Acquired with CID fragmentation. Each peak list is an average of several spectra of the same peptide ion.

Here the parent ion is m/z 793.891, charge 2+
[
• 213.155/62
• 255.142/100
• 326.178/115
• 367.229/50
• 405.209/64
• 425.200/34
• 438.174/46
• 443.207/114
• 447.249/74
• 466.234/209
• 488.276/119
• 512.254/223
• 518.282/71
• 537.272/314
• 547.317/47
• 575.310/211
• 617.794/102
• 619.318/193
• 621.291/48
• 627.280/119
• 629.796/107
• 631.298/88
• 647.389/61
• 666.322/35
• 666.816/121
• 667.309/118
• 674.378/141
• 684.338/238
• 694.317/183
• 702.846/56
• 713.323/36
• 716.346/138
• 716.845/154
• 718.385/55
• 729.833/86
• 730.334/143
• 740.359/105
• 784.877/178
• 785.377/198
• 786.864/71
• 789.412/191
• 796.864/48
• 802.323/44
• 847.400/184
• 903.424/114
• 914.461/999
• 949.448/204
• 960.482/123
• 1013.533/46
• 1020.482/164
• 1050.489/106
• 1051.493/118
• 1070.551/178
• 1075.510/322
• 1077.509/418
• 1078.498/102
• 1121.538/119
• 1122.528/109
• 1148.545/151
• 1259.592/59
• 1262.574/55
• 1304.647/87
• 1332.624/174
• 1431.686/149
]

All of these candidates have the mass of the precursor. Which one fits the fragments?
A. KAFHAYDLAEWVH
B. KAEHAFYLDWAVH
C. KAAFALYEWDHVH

B fits best.

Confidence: secure, 99%
Assigned peaks:
255.142: y2
326.178: y3
443.207: y7-H2O++
466.234: b4
512.254: y4
537.272: b5
627.280: y5
629.796: y10++
631.298: b10++
666.322: b6-H2O
666.816: b11++
667.309: b6-NH3
684.338: b6
694.317: y11++
716.346: b12++
716.845: b12++ iso1
729.833: y12++
730.334: y12++ iso1
740.359: y6
784.877: precursor-H2O++
785.377: precursor-NH3++
847.400: b7
903.424: y7
960.482: b8
1050.489: y8
1051.493: y8 iso1
1075.510: b9
1121.538: y9
1122.528: y9 iso1
1332.624: b11
1431.686: b12